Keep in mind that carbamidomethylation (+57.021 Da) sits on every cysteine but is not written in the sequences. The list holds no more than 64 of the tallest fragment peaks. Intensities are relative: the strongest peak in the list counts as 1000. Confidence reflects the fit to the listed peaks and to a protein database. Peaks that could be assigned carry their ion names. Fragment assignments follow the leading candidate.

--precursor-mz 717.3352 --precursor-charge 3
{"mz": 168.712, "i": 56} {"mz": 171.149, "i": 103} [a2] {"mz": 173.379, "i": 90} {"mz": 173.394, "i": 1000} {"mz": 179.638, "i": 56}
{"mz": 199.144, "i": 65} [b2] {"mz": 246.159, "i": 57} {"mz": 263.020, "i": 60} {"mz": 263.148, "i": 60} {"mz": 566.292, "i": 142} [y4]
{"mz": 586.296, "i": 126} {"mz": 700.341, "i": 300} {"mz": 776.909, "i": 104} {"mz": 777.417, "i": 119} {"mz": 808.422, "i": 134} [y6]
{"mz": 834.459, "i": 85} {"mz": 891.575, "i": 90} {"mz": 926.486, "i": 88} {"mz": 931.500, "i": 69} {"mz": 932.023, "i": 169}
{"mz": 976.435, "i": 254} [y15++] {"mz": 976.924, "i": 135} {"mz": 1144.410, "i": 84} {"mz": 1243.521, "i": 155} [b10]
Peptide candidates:
1) VVDEEHFEEEVELYVQ[Deamidated]R (confidence 85%)
Modified residues: deamidation on Q16 | Formula: C95H140N22O35 | Calculated mass: 2148.9851 Da | Precursor mass error: -0.6 ppm | Share of listed intensity explained: 24% | Bond coverage: 4 of 16 | From protein: 1,2-epoxyphenylacetyl-CoA isomerase (paaG1, A0A0D8FU83) | Position in protein: 190-206 | Taxon: Ferrimicrobium acidiphilum | Neutral mass: 2148.984 Da

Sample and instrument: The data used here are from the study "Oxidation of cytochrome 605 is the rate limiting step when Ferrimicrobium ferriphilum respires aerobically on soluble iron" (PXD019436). Sample origin: Ferrimicrobium acidiphilum DSM 19497. Sample conditions: run type: fraction series; strain: DSM 19497; material: cells; fraction: basic reverse phase fraction 03. Proteins were proteolysed with trypsin. The peptide ions were fragmented by HCD; the mass spectrometer was Orbitrap Fusion.